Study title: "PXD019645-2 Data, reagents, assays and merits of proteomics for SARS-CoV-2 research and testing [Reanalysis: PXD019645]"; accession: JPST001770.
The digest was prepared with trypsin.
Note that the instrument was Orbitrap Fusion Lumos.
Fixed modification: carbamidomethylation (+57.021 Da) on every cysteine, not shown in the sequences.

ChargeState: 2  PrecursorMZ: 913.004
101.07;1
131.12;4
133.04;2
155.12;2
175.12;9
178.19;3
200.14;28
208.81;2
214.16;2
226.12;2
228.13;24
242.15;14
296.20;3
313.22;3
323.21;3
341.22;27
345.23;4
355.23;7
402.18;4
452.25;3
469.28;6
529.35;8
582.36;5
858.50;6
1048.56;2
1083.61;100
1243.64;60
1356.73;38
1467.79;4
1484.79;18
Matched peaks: 175.12 [y1 +R], 345.23 [y3 +AV], 529.35 [y5 +AL], 858.50 [y8 +SLE], 1083.61 [y10 +PQ], 1243.64 [y11 +C], 1356.73 [y12 +L], 1484.79 [y13 +Q], 228.13 [b2 +NL], 341.22 [b3 +L], 469.28 [b4 +Q], 582.36 [b5 +L], 323.21 [b3-H2O], 452.25 [b4-NH3], 200.14 [a2], 313.22 [a3], 214.16 [int(LQ-CO)], 226.12 [int(PQ)], 242.15 [int(LQ)], 355.23 [int(LLQ)], 402.18 [int(QLC)], 101.07 [imm Q], 133.04 [imm C(cam)]
Potential peptides:
- NLLQLCPQSLEALAVR 99%
Mods: only the fixed ones | Backbone bonds with an ion: 9 of 15 | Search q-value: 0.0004 | Measured neutral mass: 1823.993 Da | Stretches of unproven order: N1-L2, P7-Q8, S9-E11, A12-L13, A14-V15